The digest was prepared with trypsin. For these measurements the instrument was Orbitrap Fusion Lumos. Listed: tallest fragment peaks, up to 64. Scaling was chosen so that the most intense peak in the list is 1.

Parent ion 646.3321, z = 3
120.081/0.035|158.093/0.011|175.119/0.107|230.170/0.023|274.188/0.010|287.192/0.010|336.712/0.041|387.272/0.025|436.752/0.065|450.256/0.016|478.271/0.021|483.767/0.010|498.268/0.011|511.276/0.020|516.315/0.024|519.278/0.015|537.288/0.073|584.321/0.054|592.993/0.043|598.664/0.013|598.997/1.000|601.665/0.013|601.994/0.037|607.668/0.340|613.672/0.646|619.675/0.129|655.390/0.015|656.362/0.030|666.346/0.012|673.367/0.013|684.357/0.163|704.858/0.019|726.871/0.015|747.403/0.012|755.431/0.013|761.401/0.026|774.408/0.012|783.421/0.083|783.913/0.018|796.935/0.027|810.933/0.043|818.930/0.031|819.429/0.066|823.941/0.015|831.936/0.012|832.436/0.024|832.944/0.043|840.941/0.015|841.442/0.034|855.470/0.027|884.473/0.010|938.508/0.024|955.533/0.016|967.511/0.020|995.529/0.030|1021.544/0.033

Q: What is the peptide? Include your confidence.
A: (tmt)-GYSFVTT(ph)AEREIVR
Probability correct: 0.99

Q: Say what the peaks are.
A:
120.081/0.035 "imm. F"|158.093/0.011 "y1-17"|175.119/0.107 "y1"|230.170/0.023 "whole tag"|274.188/0.010 "y2"|287.192/0.010 "b1"|336.712/0.041 "y5^2"|387.272/0.025 "y3"|436.752/0.065 "y7^2"|450.256/0.016 "b2"|478.271/0.021 "y8-98^2"|483.767/0.010 "unassigned"|498.268/0.011 "unassigned"|511.276/0.020 "unassigned"|516.315/0.024 "y4"|519.278/0.015 "b3-18"|537.288/0.073 "b3"|584.321/0.054 "unassigned"|592.993/0.043 "unassigned"|598.664/0.013 "unassigned"|598.997/1.000 "unassigned"|601.665/0.013 "unassigned"|601.994/0.037 "unassigned"|607.668/0.340 "unassigned"|613.672/0.646 "precursor-98^3"|619.675/0.129 "unassigned"|655.390/0.015 "y5-17"|656.362/0.030 "a4"|666.346/0.012 "b4-18"|673.367/0.013 "unassigned"|684.357/0.163 "b4"|704.858/0.019 "unassigned"|726.871/0.015 "b11-98^2"|747.403/0.012 "unassigned"|755.431/0.013 "a5"|761.401/0.026 "unassigned"|774.408/0.012 "unassigned"|783.421/0.083 "b5"|783.913/0.018 "unassigned"|796.935/0.027 "unassigned"|810.933/0.043 "unassigned"|818.930/0.031 "unassigned"|819.429/0.066 "unassigned"|823.941/0.015 "unassigned"|831.936/0.012 "unassigned"|832.436/0.024 "unassigned"|832.944/0.043 "b13-98^2"|840.941/0.015 "unassigned"|841.442/0.034 "unassigned"|855.470/0.027 "y7-17"|884.473/0.010 "b6"|938.508/0.024 "unassigned"|955.533/0.016 "y8-98"|967.511/0.020 "b7-98"|995.529/0.030 "unassigned"|1021.544/0.033 "unassigned"

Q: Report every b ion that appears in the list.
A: b1, b2, b3, b4, b5 and b6.

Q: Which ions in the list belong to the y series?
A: y1, y2, y3, y4, y5 and y7.

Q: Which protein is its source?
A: Actin, alpha skeletal muscle (Acta1, P68134), residues 199 to 212; it is shared, with other genes numbering 4.

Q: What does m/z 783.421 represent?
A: The peak at m/z 783.421 is b5: the first 5 residues (GYSFV), charge 1+.